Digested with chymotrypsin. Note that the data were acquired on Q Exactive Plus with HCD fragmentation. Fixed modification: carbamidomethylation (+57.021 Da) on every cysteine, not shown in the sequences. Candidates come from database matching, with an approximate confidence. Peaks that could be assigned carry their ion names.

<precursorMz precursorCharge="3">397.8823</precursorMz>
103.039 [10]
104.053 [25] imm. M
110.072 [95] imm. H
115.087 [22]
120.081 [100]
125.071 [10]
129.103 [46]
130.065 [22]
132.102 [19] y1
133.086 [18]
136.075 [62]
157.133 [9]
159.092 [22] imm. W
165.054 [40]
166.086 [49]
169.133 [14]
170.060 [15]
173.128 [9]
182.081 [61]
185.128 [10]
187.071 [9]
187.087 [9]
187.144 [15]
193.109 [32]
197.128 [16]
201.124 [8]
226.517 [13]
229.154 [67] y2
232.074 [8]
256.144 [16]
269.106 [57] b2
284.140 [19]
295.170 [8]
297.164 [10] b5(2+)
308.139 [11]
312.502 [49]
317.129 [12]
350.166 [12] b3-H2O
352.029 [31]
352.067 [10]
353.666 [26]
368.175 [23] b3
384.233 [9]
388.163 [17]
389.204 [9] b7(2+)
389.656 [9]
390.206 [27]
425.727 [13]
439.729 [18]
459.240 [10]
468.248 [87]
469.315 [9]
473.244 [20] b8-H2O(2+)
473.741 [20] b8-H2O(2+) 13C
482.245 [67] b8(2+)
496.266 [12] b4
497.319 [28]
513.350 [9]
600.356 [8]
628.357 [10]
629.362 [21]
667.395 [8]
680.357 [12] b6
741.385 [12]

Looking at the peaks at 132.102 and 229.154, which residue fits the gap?
The observed gap, 97.052, agrees with the residue mass of proline (P), 97.053.

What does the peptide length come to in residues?
Residues: 10.

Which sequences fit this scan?
HMVKPSPWPL
How sure: 0.99

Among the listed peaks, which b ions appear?
b2, b3, b4, b5, b6, b7 and b8.

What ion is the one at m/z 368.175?
m/z 368.175 is due to b3, that is, the first 3 residues (HMV), charge 1+.